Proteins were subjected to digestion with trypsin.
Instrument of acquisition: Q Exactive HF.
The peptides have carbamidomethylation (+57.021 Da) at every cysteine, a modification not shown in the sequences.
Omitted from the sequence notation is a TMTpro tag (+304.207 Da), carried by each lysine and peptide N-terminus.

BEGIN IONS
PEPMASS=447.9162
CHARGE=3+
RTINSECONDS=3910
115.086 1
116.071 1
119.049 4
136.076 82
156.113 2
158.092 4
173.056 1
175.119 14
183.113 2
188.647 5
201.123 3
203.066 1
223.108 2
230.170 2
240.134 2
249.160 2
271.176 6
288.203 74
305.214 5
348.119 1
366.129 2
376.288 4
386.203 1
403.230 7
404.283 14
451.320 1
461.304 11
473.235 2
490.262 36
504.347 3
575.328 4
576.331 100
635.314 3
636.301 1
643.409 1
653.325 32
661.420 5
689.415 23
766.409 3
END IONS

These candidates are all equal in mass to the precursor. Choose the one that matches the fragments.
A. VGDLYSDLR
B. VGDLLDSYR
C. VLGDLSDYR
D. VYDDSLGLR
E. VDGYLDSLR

Choose A, VGDLYSDLR. Matched ions (b and y): 10 for A, 7 for B, 4 for C, 3 for D and 6 for E.

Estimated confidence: secure
Peaks accounted for:
m/z 136.076: imm. Y
m/z 158.092: y1-NH3
m/z 173.056: int(GD)
m/z 175.119: y1
m/z 203.066: int(SD)
m/z 271.176: y2-NH3
m/z 288.203: y2
m/z 305.214: tag ion
m/z 348.119: int(YSD-H2O)
m/z 366.129: int(YSD)
m/z 376.288: a1
m/z 386.203: y3-NH3
m/z 403.230: y3
m/z 404.283: b1
m/z 461.304: b2
m/z 473.235: y4-NH3
m/z 490.262: y4
m/z 576.331: b3
m/z 635.314: y5-H2O
m/z 636.301: y5-NH3
m/z 653.325: y5
m/z 661.420: a4
m/z 689.415: b4
m/z 766.409: y6